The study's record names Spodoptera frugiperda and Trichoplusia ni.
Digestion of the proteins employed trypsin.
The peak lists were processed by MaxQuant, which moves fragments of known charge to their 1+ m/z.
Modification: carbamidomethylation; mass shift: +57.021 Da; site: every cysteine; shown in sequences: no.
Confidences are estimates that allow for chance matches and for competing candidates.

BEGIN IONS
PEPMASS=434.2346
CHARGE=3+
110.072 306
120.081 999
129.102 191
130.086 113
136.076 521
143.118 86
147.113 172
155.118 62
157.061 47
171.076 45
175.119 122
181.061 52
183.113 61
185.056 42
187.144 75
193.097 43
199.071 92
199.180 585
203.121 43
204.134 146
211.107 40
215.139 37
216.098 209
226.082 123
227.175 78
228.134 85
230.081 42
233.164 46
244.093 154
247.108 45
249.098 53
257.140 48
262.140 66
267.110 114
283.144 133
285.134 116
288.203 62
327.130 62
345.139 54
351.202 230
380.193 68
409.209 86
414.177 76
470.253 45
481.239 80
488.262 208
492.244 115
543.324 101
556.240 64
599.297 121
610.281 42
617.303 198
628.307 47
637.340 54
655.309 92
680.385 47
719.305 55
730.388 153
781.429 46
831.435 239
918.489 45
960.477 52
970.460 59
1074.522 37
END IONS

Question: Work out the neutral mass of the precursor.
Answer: Result 1299.682 Da; calc: (m/z − 1.00728) × 3.

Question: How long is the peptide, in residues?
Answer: Peptide length = 11 residues.

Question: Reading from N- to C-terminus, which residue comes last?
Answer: K = lysine.

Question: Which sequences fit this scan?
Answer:
1. IINETIEHFGK (near certain, 99%)

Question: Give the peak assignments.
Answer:
y1: 147.113
y2: 204.134
y3: 351.202
y4: 488.262
y5: 617.303
y6: 730.388
y7: 831.435
y8: 960.477
y9: 1074.522
b2: 227.175
y1-H2O: 129.102
y1-NH3: 130.086
y4-H2O: 470.253
y5-H2O: 599.297
a2: 199.180
internal TI-CO: 187.144
internal TI: 215.139
internal NE-CO: 216.098
internal NE-H2O: 226.082
internal IN: 228.134
internal NE: 244.093
internal EH-H2O: 249.098
internal HF-CO: 257.140
internal EH: 267.110
internal HF: 285.134
internal NET-H2O: 327.130
internal NET: 345.139
internal IEH: 380.193
internal EHF: 414.177
internal TIEH: 481.239
H immonium: 110.072
F immonium: 120.081

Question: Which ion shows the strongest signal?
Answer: mz=120.081; ion=F immonium; description=the immonium ion of phenylalanine

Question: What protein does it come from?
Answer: SFRICE_002915 (SFRICE_002915, A0A2H1VFS6, Spodoptera frugiperda), residues 73 to 83 (not unique: other genes encoding it, 1).